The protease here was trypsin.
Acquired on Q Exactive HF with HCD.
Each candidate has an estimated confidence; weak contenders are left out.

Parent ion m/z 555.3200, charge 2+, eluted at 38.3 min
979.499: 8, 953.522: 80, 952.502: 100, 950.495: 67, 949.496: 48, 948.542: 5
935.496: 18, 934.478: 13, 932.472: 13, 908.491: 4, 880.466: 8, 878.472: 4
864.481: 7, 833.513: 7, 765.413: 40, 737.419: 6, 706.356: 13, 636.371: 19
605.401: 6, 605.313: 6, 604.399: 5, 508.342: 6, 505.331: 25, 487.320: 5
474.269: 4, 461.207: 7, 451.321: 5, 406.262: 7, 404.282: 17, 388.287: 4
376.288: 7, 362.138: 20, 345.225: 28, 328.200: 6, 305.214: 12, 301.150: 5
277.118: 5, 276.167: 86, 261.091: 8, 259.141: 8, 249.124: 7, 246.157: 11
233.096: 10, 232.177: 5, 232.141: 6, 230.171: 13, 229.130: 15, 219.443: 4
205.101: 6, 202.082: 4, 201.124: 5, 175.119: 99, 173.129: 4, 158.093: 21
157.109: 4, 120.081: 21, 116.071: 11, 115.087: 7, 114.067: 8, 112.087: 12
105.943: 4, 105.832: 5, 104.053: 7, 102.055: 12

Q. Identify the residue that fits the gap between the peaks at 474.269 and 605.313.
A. The two peaks differ by 131.044; this matches methionine (M), residue mass 131.040.

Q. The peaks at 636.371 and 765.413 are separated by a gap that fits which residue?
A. Between the peaks lies a gap of 129.042, matching glutamate (E), for which the residue mass is 129.043.

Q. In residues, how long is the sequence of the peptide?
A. A total of 7 residues.

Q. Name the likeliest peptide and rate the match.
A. [TMTpro]-VTMEVAR
Confidence: 0.99

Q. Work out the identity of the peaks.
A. y1+ (175.119), y2+ (246.157), y3+ (345.225), y4+ (474.269), y5+ (605.313), y6+ (706.356), b1+ (404.282), b2+ (505.331), b3+ (636.371), b4+ (765.413), b5+ (864.481), y1-H2O+ (157.109), y1-NH3+ (158.093), y2-NH3+ (229.130), y3-NH3+ (328.200), b2-H2O+ (487.320), a1+ (376.288), a4+ (737.419), int. TME (362.138), int. TMEV (461.207), E immonium (102.055), M immonium (104.053), R-NH3 immonium (112.087), whole tag (305.214)

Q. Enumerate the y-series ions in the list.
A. y1, y2, y3, y4, y5 and y6.

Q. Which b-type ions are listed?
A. b1, b2, b3, b4 and b5.

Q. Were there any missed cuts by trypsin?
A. It has none.

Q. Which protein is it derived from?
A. Chaperone protein ClpB1 (CLPB1, P42730), residues 734 to 740; it is shared, with other genes numbering 1.